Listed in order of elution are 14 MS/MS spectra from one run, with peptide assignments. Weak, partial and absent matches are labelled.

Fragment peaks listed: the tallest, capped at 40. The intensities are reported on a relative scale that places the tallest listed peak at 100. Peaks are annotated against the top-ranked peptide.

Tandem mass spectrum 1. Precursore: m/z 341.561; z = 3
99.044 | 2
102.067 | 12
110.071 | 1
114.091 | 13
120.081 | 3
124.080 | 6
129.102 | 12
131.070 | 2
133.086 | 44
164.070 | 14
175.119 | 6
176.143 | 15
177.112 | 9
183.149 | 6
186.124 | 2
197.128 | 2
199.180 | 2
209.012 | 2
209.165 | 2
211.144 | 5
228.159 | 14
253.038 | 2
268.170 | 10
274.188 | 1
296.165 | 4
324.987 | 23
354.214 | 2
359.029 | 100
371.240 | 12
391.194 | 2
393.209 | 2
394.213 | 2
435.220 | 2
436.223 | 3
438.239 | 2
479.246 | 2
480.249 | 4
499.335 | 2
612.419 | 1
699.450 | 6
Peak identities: 175.119: y1+ | 183.149: a2+ | 186.124: y3++ | 211.144: b2+ | 274.188: y2+ | 354.214: y3-NH3+ | 371.240: y3+ | 499.335: y4+ | 612.419: y5+ | 699.450: y6+
Best hit: PLLSLKPVR
Confidence: high, 90%
Lower-ranked matches: n/a
Protein: Eukaryotic translation initiation factor 3 subunit M (eIF3m, Q7JVI3); Protein positions: 223-231

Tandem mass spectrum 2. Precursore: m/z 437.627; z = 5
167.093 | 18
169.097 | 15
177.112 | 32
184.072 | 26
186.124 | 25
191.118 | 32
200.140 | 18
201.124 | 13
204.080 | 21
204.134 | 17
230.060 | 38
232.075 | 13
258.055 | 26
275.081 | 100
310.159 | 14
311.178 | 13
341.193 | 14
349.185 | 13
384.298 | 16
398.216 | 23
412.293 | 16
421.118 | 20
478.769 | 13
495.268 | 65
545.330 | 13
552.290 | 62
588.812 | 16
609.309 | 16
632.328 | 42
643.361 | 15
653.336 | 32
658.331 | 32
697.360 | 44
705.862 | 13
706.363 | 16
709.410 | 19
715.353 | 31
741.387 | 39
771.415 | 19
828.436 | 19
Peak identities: 186.124: y2-H2O+ | 204.134: y2+ | 341.193: y3+ | 398.216: y4+ | 412.293: internal-KIGL | 478.769: y8++ | 495.268: y5+ | 588.812: y10++ | 632.328: y11++ | 658.331: y6+ | 705.862: y12++ | 706.363: y12++ iso1 | 741.387: y13++ | 771.415: y7+
Best hit: MKIGLC(+57.02)AFSGYK(+57.02)IYPGHGK
Confidence: low, 60%
Lower-ranked matches: MKIGLC(+57.02)AFSGYKIYPGH(+57.02)GK (very low, 10%); none of these (very low, 30%)

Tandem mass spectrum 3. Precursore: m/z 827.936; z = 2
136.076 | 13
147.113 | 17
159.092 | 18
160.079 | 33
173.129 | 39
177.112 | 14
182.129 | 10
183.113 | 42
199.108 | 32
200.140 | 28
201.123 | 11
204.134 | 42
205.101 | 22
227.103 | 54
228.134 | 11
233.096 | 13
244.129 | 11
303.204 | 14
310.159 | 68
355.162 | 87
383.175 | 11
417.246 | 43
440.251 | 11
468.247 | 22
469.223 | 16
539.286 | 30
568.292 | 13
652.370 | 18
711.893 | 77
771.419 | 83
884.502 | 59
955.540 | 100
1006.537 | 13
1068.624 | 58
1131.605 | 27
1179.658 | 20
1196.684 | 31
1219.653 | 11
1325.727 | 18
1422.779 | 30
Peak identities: 147.113: y1+ | 199.108: internal-TP | 204.134: y2+ | 205.101: a2+ | 227.103: internal-PE | 233.096: b2+ | 303.204: y3+ | 355.162: internal-PEQ | 417.246: y4+ | 468.247: internal-PEQL | 469.223: internal-K(+226.08)N | 539.286: internal-PEQLA | 568.292: internal-K(+226.08)NV | 652.370: internal-PEQLAI | 711.893: y11++ | 771.419: y5+ | 884.502: y6+ | 955.540: y7+ | 1068.624: y8+ | 1179.658: y9-NH3+ | 1196.684: y9+ | 1325.727: y10+ | 1422.779: y11+
Best hit: MTPEQLAIK(+226.08)NVGK
Confidence: high, 90%
Lower-ranked matches: n/a
Protein: 26S proteasome non-ATPase regulatory subunit 14 (Rpn11, Q9V3H2); Protein positions: 263-275

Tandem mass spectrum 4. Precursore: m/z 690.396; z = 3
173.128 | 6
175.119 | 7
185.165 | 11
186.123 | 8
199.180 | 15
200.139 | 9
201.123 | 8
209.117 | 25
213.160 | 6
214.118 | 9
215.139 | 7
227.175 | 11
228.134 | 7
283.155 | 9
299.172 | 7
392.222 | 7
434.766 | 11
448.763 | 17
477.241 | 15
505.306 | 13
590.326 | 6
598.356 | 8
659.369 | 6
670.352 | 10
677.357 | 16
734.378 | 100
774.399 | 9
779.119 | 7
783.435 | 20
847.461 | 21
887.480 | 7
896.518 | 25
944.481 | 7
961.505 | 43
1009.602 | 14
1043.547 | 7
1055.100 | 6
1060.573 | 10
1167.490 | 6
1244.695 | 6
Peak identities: 173.128: internal-SL-CO | 175.119: y1+ | 185.165: internal-LV-CO | 186.123: internal-VN-CO | 199.180: internal-IL-CO | 200.139: internal-NI-CO | 201.123: internal-SL | 213.160: internal-LV | 214.118: internal-VN | 227.175: internal-IL | 228.134: internal-NI | 299.172: b2+ | 392.222: b6++ | 448.763: b7++ | 477.241: y5+ | 505.306: b8++ | 590.326: y6+ | 670.352: b5+ | 677.357: y7+ | 734.378: y8+ | 783.435: b6+ | 847.461: y9+ | 896.518: b7+ | 944.481: y10-NH3+ | 961.505: y10+ | 1009.602: b8+ | 1043.547: y11-NH3+ | 1060.573: y11+
Best hit: (+57.02)-LQKNEILLVNIGSLSTGGR
Confidence: moderate, 65%
Lower-ranked matches: none of these (very low, 35%)

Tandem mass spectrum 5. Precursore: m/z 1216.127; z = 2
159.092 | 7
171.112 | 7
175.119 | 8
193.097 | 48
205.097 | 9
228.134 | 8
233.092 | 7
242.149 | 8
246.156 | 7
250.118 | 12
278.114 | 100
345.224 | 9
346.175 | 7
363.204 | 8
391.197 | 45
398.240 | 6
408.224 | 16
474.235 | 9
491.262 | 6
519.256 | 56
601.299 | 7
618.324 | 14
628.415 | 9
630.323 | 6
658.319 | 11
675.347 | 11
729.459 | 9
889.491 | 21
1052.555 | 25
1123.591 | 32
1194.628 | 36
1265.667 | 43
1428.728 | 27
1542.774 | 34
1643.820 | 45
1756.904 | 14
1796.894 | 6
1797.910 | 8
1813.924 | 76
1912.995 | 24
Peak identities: 171.112: internal-GI | 175.119: y1+ | 193.097: a1+ | 228.134: internal-QV | 242.149: internal-IQ | 246.156: y2+ | 250.118: a2+ | 278.114: b2+ | 345.224: y3+ | 363.204: a3+ | 391.197: b3+ | 398.240: internal-GIQV | 491.262: a4+ | 519.256: b4+ | 601.299: b5-NH3+ | 618.324: b5+ | 628.415: y6+ | 658.319: b6-NH3+ | 675.347: b6+ | 729.459: y7+ | 1052.555: y9+ | 1123.591: y10+ | 1194.628: y11+ | 1265.667: y12+ | 1428.728: y13+ | 1643.820: y15+ | 1756.904: y16+ | 1796.894: y17-NH3+ | 1797.910: y17-NH3+ iso1 | 1813.924: y17+ | 1912.995: y18+
Best hit: (+57.02)-YGIQVGLTNYAAAYC(+57.02)TGLLVAR
Confidence: moderate, 70%
Lower-ranked matches: none of these (very low, 30%)

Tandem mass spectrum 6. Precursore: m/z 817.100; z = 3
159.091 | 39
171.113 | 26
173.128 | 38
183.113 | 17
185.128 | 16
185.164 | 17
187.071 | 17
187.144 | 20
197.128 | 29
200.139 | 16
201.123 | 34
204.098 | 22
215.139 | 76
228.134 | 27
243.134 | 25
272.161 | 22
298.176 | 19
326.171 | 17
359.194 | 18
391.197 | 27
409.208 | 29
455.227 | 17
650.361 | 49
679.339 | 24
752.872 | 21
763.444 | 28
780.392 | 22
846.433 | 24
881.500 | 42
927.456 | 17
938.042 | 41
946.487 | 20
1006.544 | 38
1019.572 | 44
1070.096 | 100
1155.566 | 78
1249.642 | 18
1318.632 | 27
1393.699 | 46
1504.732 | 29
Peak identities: 159.091: W immonium | 215.139: a2+ | 243.134: b2+ | 272.161: internal-TVA | 326.171: b3-H2O+ | 650.361: y5+ | 752.872: y13-NH3++ | 763.444: y6+ | 846.433: y15++ | 946.487: y17++ | 1006.544: y8+ | 1249.642: y10+ | 1393.699: y12+ | 1504.732: y13-NH3+
Best hit: ELTTLTVAVQGSGWGWLGFNK(+57.02)K
Confidence: very low, 35%
Lower-ranked matches: none of these (moderate, 65%)

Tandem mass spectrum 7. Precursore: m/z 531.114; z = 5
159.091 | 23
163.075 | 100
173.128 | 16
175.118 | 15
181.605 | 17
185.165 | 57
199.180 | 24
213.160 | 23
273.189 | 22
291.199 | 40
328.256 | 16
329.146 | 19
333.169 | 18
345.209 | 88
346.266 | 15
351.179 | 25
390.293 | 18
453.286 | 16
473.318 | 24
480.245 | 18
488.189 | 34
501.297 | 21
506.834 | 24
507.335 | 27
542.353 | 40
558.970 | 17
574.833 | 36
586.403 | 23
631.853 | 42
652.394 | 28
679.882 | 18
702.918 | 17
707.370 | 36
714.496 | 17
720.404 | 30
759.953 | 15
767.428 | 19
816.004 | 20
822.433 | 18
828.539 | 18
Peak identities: 185.165: a2+ | 213.160: b2+ | 473.318: y4+ | 506.834: y9++ | 507.335: y9++ iso1 | 542.353: y10++ | 586.403: y5+ | 652.394: y12++ | 702.918: y13++ | 714.496: y6+ | 816.004: y15++ | 828.539: y7+
Best hit: VIQIDNSHIILTGYAALNKLLGRK via the M+1 peak
Confidence: high, 85%
Lower-ranked matches: none of these (very low, 15%)
Protein: Acetyl-CoA carboxylase, isoform A (Acc, A1Z784); Protein positions: 1969-1992

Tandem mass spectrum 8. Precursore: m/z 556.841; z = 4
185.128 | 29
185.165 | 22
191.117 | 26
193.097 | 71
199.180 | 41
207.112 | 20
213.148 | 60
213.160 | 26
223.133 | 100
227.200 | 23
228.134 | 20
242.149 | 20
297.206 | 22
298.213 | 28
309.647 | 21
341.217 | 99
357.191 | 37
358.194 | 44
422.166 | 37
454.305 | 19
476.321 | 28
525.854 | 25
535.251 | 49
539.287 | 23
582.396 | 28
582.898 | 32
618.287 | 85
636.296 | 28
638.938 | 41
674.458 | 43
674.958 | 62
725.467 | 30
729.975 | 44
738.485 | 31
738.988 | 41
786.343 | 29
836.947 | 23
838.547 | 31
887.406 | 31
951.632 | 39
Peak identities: 185.128: internal-AL | 185.165: internal-LV-CO | 193.097: a1+ | 213.160: internal-LV | 228.134: internal-NL | 242.149: internal-LQ | 298.213: internal-ALL | 341.217: y3+ | 422.166: b3+ | 476.321: y8++ | 525.854: y9++ | 535.251: b4+ | 582.396: y10++ | 582.898: y10++ iso1 | 618.287: b5-H2O+ | 636.296: b5+ | 638.938: y11++ | 674.458: y12++ | 674.958: y12++ iso1 | 725.467: y6+ | 729.975: y13-NH3++ | 738.485: y13++ | 738.988: y13++ iso1 | 838.547: y7+ | 951.632: y8+
Best hit: (+57.02)-YSNLTLQALLVLLKKQPPK
Confidence: moderate, 70%
Lower-ranked matches: none of these (very low, 30%)

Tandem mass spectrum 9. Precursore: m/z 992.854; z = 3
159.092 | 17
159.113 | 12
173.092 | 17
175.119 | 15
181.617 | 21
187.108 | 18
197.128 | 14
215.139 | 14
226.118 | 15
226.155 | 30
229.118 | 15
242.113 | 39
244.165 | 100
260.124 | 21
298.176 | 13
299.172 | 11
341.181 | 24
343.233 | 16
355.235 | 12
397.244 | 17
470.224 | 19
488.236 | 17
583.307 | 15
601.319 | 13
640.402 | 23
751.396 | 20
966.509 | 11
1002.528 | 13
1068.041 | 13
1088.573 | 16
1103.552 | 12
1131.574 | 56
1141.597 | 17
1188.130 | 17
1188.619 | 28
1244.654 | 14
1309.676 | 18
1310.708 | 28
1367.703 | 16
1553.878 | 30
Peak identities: 159.113: internal-SV-CO | 173.092: b2+ | 187.108: internal-SV | 197.128: internal-VP | 226.155: y2-H2O+ | 229.118: internal-VE | 242.113: b3-H2O+ | 244.165: y2+ | 260.124: b3+ | 298.176: internal-LPS | 341.181: b4-H2O+ | 343.233: y3+ | 355.235: internal-LLGA | 397.244: internal-PSIV | 470.224: b5-H2O+ | 488.236: b5+ | 583.307: b6-H2O+ | 601.319: b6+ | 640.402: y6+ | 966.509: y17++ | 1131.574: y21++ | 1188.130: y22++ | 1244.654: y23++ | 1310.708: y12-H2O+ | 1553.878: y14+
Best hit: TASVELLGAMAFC(+57.02)APKQLSSC(+57.02)LPSIVPK via the M+1 peak
Confidence: high, 90%
Lower-ranked matches: n/a
Protein: Lethal (3) 80Fj, isoform A (l(3)80Fj, Q7PLL6); Protein positions: 1473-1500

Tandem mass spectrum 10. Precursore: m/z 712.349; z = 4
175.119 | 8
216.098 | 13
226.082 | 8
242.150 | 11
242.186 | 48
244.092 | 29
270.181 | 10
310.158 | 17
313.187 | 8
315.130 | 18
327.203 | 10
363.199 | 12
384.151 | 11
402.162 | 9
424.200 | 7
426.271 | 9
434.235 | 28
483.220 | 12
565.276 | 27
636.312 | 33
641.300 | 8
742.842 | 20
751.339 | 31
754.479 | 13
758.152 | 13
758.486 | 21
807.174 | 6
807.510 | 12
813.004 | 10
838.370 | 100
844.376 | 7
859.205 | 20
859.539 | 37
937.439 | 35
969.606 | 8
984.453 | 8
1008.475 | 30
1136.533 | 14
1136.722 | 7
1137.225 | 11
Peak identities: 175.119: y1+ | 216.098: a2+ | 226.082: b2-H2O+ | 242.150: internal-LQ | 244.092: b2+ | 313.187: internal-QAL | 315.130: b3+ | 363.199: y3+ | 384.151: b4-H2O+ | 402.162: b4+ | 426.271: internal-QALL | 434.235: y4+ | 483.220: b5-H2O+ | 565.276: y5+ | 636.312: y6+ | 742.842: b13++ | 751.339: y7+ | 838.370: y8+ | 844.376: b9+ | 937.439: y9+ | 1008.475: y10+ | 1136.533: y11+
Best hit: NEASVSANASK(+226.08)QALLQAVSDAMASTR
Confidence: high, 85%
Lower-ranked matches: none of these (very low, 15%)
Protein: Glycylpeptide N-tetradecanoyltransferase (Nmt, O61613); Protein positions: 60-85

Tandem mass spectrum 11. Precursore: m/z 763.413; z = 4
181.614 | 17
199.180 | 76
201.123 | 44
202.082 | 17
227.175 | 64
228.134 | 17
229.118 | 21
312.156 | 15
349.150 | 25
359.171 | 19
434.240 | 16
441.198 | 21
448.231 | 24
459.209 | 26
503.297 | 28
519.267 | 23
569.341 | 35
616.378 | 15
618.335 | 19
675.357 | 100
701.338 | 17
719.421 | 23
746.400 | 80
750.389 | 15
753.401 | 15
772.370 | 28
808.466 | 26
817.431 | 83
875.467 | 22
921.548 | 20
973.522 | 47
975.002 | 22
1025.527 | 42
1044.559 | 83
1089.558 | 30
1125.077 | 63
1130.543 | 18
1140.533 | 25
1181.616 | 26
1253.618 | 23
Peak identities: 199.180: a2+ | 227.175: b2+ | 349.150: internal-SNF | 750.389: y21+++ | 975.002: y18++ | 1025.527: y19++ | 1089.558: y20++ | 1125.077: y21++ | 1181.616: y22++
Best hit: ILLSNFLAQTEALMAGKTVDEARTELSK via the M+1 peak
Confidence: low, 60%
Lower-ranked matches: none of these (low, 40%)

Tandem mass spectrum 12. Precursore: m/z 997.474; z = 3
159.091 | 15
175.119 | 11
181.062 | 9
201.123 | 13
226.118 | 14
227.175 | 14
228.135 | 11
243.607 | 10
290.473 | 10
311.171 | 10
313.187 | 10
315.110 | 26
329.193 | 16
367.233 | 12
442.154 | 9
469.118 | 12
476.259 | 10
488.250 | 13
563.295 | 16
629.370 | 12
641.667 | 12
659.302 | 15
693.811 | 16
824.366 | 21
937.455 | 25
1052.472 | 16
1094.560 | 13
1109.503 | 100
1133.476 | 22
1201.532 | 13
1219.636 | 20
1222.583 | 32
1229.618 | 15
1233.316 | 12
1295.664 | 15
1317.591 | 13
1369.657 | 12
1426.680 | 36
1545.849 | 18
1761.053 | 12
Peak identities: 175.119: y1+ | 313.187: b3+ | 329.193: y3+ | 476.259: y4+ | 563.295: y5+ | 824.366: y7+ | 937.455: y8+ | 1109.503: y10+ | 1222.583: y11+ | 1369.657: y12+ | 1426.680: y13+
Best hit: IAQEGDVSDSM(+15.99)LASAAGFIGDLC(+57.02)TSFGPR via the M+2 peak
Confidence: high, 90%
Lower-ranked matches: n/a
Protein: Importin subunit beta (Fs(2)Ket, O18388); Protein positions: 810-838

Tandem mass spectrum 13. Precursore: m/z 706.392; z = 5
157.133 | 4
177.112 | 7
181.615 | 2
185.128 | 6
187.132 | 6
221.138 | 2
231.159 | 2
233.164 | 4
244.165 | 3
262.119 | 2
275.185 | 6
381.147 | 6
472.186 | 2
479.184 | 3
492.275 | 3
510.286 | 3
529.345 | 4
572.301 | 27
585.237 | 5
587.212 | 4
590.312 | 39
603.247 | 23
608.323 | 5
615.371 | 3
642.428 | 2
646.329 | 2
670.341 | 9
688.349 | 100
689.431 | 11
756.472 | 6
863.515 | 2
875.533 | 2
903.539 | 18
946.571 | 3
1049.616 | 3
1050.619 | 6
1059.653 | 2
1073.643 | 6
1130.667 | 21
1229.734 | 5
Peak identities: 233.164: a2+ | 244.165: y2+ | 875.533: y7+ | 946.571: y8+ | 1059.653: y9+ | 1130.667: y21-NH3++
Best hit: IFNGTTMSGRANVAKATYAVMGLLIAYQVLKPK via the M+1 peak
Confidence: low, 60%
Lower-ranked matches: none of these (low, 40%)

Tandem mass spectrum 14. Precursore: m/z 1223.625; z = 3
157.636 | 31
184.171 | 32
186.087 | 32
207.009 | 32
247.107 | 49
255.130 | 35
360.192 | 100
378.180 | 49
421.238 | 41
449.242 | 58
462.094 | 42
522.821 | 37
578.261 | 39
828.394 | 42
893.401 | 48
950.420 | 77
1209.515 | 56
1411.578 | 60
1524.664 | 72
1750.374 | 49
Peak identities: 186.087: internal-GQ | 247.107: b2-H2O+ | 360.192: b3-H2O+ | 378.180: y3+ | 449.242: b4+ | 578.261: y5+ | 893.401: y8+ | 950.420: y9+ | 1209.515: y11+ | 1411.578: y13+ | 1524.664: y14+
Best hit: YTLAPVAAELKTLLGQDVIFLSDC(+57.02)VGSEVEAAC(+57.02)K via the M+1 peak
Confidence: low, 60%
Lower-ranked matches: none of these (low, 40%)

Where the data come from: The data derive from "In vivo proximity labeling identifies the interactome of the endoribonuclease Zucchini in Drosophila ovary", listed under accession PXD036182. The sample under study is from Drosophila melanogaster. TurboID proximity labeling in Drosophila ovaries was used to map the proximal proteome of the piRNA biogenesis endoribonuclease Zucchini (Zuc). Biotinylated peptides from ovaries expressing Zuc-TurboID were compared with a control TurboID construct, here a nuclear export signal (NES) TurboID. Sample details: material: ovary; genotype: transgenic Zucchini-TurboID; treatment: bait: Zucchini-TurboID; extract: streptavidin-enriched biotinylated peptides. Proteolysis was carried out with trypsin. Mass spectrometer Orbitrap Eclipse, fragmentation HCD.